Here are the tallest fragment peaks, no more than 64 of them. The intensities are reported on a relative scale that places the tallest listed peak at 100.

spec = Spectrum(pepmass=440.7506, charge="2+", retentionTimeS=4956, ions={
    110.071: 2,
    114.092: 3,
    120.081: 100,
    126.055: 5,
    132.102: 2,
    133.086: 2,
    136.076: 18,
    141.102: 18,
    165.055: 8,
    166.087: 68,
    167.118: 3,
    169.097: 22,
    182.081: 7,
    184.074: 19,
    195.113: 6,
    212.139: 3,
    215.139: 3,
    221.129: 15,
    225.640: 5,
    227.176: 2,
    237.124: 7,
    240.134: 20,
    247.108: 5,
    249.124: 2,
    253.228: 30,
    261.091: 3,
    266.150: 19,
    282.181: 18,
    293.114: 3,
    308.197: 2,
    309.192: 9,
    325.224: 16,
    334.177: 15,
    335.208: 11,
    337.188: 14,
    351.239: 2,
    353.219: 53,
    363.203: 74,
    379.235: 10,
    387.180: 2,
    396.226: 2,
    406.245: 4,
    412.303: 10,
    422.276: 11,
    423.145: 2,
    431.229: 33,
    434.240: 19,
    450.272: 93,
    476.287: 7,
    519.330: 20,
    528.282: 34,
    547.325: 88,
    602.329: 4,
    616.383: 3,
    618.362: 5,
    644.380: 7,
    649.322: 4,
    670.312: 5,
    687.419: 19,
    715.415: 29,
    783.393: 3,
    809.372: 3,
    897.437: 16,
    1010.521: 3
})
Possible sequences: {"APALPPPAF": 0.98}
Precursor error: +1.4 ppm; Share of listed intensity explained: 77%; Backbone bonds with an ion: 7 of 8; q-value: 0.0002; Protein: RNA-binding protein with multiple splicing (RBPMS, Q93062); Location: 159-167; Order not fixed by the main ion series: A1-P2
Peak assignments: 166.087 = y1, 237.124 = y2, 334.177 = y3, 431.229 = y4, 528.282 = y5, 169.097 = b2, 240.134 = b3, 353.219 = b4, 450.272 = b5, 547.325 = b6, 644.380 = b7, 715.415 = b8, 335.208 = b4-H2O, 141.102 = a2, 212.139 = a3, 325.224 = a4, 422.276 = a5, 519.330 = a6, 616.383 = a7, 687.419 = a8, 167.118 = int(PP-CO), 195.113 = int(PP), 266.150 = int(PPA), 282.181 = int(PAL), 308.197 = int(LPP), 363.203 = int(PPPA), 379.235 = int(PALP), 476.287 = int(PALPP), 120.081 = immonium F

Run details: The sample was sourced from Homo sapiens. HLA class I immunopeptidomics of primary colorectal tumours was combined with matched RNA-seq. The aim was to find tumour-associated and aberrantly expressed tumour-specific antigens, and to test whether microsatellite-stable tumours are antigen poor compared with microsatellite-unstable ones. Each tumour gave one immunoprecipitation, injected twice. Sample conditions: material: primary tumor tissue (colon); clinical group: colorectal adenocarcinoma; extract: HLA class I peptides (W6/32 immunoprecipitation). Note that the peptides were measured with no protease digestion. Spectrometer: Orbitrap Ascend.